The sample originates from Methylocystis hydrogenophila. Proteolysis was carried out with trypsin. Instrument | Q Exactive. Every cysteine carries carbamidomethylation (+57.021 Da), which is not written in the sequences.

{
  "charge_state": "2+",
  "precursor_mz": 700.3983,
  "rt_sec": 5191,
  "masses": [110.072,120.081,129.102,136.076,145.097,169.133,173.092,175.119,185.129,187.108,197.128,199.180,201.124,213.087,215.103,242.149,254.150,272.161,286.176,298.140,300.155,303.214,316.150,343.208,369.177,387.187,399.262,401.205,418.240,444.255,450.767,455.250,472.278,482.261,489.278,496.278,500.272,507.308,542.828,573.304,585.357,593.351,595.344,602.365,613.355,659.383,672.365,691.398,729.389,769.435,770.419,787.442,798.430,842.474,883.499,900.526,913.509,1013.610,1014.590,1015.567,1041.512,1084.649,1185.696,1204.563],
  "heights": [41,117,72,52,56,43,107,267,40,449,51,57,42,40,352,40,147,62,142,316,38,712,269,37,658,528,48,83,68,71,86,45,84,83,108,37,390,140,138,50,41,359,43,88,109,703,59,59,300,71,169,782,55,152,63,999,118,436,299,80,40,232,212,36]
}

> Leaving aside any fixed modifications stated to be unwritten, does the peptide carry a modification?
No, nothing to report.

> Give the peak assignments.
175.12 is y1, 303.21 is y2, 418.24 is y3, 489.28 is y4, 602.37 is y5, 659.38 is y6, 787.44 is y7, 900.53 is y8, 450.77 is y8++, 1013.61 is y9, 507.31 is y9++, 1084.65 is y10, 542.83 is y10++, 1185.70 is y11, 593.35 is y11++, 215.10 is b2, 316.15 is b3, 387.19 is b4, 500.27 is b5, 613.36 is b6, 798.43 is b8, 769.44 is y7-H2O, 770.42 is y7-NH3, 883.50 is y8-NH3, 298.14 is b3-H2O, 369.18 is b4-H2O, 482.26 is b5-H2O, 595.34 is b6-H2O, 187.11 is a2, 472.28 is a5, 585.36 is a6, 691.40 is precursor-H2O++, 145.10 is int. TA-CO, 173.09 is int. TA, 185.13 is int. AL, 201.12 is int. VT, 242.15 is int. LQ, 254.15 is int. VTA-H2O, 272.16 is int. VTA, 286.18 is int. TAL, 300.16 is int. LAD, 399.26 is int. TALL

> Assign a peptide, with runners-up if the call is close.
DVTALLQGLADKR (prob. 0.99)

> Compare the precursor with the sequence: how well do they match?
Error in ppm: -0.7 (calculated m/z 700.3988).

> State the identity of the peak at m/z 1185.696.
m/z 1185.696 is assigned as y11, that is, the last 11 residues (TALLQGLADKR), charge 1+.

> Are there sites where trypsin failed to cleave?
After K12; 1 in total.